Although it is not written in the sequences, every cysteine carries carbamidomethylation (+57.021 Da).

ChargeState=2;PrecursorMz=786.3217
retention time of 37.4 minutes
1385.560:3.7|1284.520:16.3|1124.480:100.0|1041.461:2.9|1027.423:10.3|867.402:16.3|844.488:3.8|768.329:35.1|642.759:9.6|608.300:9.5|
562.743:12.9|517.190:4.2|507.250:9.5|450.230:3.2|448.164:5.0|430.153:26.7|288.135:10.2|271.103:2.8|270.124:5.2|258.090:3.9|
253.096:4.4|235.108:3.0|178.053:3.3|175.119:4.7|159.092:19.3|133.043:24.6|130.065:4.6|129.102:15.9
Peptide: WTCPCVCTGSSTR
Confidence in the match: 99%
Mods: only the fixed ones | Elemental formula: C62H98N20O22S3 | Bond coverage: 10 of 12 | From protein: von Willebrand factor (VWF, P04275) | Position in protein: 1944-1956 | Neutral mass: 1570.629 Da | Residues whose order the peaks leave open: S10-T12
What each peak is:
  1124.480 y10
  768.329 y7
  430.153 b3-H2O
  133.043 imm C(cam)
  159.092 imm W
  867.402 y8
  1284.520 y11
  562.743 y10^2
  1027.423 y9
  288.135 b2
  642.759 y11^2
  608.300 y6
  507.250 y5
  270.124 b2-H2O
  448.164 b3
  175.119 y1
  517.190 int. CPCV
  258.090 int. CP
  1385.560 y12
  450.230 y4

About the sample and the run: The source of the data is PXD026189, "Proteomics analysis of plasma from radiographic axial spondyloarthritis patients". Sampled organism(s): Homo sapiens. The sample: material: depleted plasma; treatment: adalimumab; clinical group: axial spondyloarthritis, non-responder. For digestion, trypsin was used. Analysis was carried out on Q Exactive HF.